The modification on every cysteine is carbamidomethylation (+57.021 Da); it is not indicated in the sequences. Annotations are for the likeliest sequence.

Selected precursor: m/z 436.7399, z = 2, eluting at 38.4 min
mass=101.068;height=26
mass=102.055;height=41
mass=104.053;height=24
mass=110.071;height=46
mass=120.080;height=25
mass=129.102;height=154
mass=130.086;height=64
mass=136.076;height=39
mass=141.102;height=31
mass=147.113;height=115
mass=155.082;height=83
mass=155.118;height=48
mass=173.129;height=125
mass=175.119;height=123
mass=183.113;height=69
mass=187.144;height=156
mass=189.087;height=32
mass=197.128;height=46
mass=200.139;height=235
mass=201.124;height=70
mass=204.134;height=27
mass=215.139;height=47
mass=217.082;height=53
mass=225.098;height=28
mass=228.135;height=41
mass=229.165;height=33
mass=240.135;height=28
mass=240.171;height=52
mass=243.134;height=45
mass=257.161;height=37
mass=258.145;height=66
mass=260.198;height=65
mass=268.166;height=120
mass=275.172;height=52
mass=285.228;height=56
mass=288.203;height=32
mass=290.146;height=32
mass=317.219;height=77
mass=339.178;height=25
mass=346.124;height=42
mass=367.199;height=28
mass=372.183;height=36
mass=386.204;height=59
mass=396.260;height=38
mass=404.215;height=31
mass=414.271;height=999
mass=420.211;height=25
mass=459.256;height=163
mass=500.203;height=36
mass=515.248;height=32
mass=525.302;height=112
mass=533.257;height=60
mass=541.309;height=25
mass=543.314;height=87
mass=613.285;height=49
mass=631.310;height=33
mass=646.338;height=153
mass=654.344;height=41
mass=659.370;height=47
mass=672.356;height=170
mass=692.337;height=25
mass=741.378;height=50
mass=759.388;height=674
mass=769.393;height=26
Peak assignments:
y(1): 147.113
y(2): 260.198
y(3): 317.219
y(4): 414.271
y(5): 543.314
y(6): 672.356
y(7): 759.388
b(2): 201.124
b(6): 613.285
y(1)-H2O: 129.102
y(1)-NH3: 130.086
y(4)-H2O: 396.260
y(5)-H2O: 525.302
y(6)-H2O: 654.344
y(7)-H2O: 741.378
b(2)-H2O: 183.113
a(2): 173.129
internal PG: 155.082
internal SE-CO: 189.087
internal SE: 217.082
internal PGL: 268.166
internal SEE: 346.124
E immonium: 102.055
Top candidate: ISEEPGLK 99%
Modified residues: none; Monoisotopic mass: 871.4651 Da; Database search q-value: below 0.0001; Observed mass: 871.465 Da; Order not shown by the fragments: none

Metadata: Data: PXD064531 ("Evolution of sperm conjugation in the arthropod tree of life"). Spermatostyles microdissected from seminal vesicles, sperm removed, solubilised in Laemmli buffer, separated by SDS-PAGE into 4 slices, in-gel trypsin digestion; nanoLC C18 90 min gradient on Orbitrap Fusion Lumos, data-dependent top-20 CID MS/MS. Sample details: organism: Cuerna striata; material: spermatostyles (pooled from several males); extract: SDS-PAGE gel slice, in-gel tryptic digest; fraction: gel slice 2. Digestion was done with trypsin. Recorded on Orbitrap Fusion Lumos.